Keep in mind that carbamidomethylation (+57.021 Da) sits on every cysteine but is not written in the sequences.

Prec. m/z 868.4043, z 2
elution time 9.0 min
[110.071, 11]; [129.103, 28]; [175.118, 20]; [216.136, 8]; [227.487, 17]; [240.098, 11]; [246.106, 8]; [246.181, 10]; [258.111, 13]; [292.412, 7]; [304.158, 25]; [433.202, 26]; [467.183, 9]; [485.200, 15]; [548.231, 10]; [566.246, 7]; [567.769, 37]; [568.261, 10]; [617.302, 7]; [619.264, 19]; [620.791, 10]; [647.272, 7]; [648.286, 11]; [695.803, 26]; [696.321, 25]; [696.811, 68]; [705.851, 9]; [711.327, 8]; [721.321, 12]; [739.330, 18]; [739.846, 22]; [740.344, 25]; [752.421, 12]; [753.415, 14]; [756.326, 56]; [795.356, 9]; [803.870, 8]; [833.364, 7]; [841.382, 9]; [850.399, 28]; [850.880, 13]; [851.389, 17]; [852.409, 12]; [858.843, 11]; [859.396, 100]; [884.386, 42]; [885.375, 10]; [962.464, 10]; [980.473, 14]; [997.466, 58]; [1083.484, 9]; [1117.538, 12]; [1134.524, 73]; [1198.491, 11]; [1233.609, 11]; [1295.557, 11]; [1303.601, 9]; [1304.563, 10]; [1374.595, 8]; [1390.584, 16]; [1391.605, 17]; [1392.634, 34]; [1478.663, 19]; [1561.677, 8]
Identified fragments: 175.118 (y1 +R) | 304.158 (y2 +E) | 433.202 (y3 +E) | 548.231 (y4 +D) | 619.264 (y5 +A) | 756.326 (y6 +H) | 884.386 (y7 +Q) | 997.466 (y8 +L) | 1134.524 (y9 +H) | 567.769 (y9++) | 1233.609 (y10 +V) | 617.302 (y10++) | 739.846 (y13++ +SGT) | 803.870 (y14++ +Q) | 258.111 (b2 +EQ) | 739.330 (b7) | 852.409 (b8 +L) | 980.473 (b9 +Q) | 1117.538 (b10 +H) | 1303.601 (b12 +AD) | 1561.677 (b14 +EE) | 795.356 (y14-NH3++) | 240.098 (b2-H2O) | 485.200 (b5-H2O) | 721.321 (b7-H2O) | 962.464 (b9-H2O) | 859.396 (p-H2O++) | 246.106 (internal SGT) | 110.071 (immonium H) | 740.344 (y13++ 13C)
Sequences that fit:
#1 EQSGTVHLQHADEER 0.99
PTMs: none | Calculated monoisotopic mass: 1734.7921 Da | Intensity explained: 58% | Bonds covered: 12 of 14 | Protein: Nuclear pore glycoprotein p62 (NUP62, A0A3Q1M9H9) | Measured neutral mass: 1734.794 Da | Stretches of unproven order: S3-T5

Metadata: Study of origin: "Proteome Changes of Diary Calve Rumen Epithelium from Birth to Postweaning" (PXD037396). Source organism: Bos taurus. Enzyme used for proteolysis: trypsin. Tandem mass spectra were obtained on Q Exactive HF by means of HCD fragmentation.